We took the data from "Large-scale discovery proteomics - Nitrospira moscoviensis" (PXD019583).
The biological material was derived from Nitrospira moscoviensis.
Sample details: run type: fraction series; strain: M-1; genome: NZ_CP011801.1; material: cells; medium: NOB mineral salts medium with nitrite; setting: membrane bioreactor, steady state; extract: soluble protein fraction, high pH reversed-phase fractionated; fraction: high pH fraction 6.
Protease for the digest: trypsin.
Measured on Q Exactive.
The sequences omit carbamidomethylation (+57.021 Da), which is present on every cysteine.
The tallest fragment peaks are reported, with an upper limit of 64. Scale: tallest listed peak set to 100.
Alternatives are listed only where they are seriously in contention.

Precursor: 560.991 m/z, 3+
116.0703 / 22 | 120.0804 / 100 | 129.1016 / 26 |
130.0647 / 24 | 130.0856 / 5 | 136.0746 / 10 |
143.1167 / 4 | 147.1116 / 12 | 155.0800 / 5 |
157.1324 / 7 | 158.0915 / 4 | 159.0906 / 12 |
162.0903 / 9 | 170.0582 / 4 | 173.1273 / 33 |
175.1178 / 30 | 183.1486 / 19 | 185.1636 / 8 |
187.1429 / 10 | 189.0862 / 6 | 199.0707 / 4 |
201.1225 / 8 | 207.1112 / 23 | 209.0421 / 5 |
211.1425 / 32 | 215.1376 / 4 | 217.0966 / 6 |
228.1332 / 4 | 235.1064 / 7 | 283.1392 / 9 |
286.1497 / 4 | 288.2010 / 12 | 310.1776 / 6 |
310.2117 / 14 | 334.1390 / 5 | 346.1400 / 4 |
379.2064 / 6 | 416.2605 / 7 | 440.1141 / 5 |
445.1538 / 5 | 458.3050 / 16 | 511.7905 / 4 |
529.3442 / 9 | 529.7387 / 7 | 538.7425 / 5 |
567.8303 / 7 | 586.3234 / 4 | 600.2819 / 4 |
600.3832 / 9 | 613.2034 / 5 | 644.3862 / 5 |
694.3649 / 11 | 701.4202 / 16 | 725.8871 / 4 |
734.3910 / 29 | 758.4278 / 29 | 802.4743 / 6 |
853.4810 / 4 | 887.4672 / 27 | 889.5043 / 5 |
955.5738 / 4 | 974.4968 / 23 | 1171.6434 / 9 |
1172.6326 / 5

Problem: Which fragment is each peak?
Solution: y1 175.12; y3 416.26; y4 529.34; y5 600.38; y6 701.42; y7 802.47; y8 889.50; y11 1171.64; y11²⁺ 586.32; b2 201.12; y1-NH3 158.09; y2-NH3 286.15; a2 173.13

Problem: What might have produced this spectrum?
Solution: TVPLVPGQSTTALLQR
Certainty: 99%
Probably mixed in: FSEGGWGIIR [z=2] - b2 235.11; y2 288.20; y4 458.31; y5 644.39; y7 758.43; y8 887.47; y9 974.50